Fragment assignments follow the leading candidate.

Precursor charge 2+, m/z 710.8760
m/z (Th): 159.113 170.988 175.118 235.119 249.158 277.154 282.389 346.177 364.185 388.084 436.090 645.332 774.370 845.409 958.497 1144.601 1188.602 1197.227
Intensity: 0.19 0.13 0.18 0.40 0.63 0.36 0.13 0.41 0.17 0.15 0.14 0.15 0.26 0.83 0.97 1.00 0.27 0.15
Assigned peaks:
m/z 175.118: y1+
m/z 645.332: y5+
m/z 774.370: y6+
m/z 845.409: y7+
m/z 958.497: y8+
m/z 1144.601: y10+
m/z 277.154: b2+
m/z 364.185: b3+
m/z 346.177: b3-H2O+
m/z 249.158: a2+
Best match: YLSVLAENENLR - 99%
Modified residues: none; Formula: C62H101N17O21; Theoretical neutral mass: 1419.7358 Da; Share of listed intensity explained: 76%; Precursor neutral mass: 1419.737 Da

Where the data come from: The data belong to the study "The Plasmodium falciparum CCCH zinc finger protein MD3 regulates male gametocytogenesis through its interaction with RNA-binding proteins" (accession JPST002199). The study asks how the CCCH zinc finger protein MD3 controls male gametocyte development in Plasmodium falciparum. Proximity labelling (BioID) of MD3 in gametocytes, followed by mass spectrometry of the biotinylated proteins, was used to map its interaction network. Conditions of this sample: organism: Plasmodium falciparum. Proteins were digested with trypsin. Fragmentation | HCD.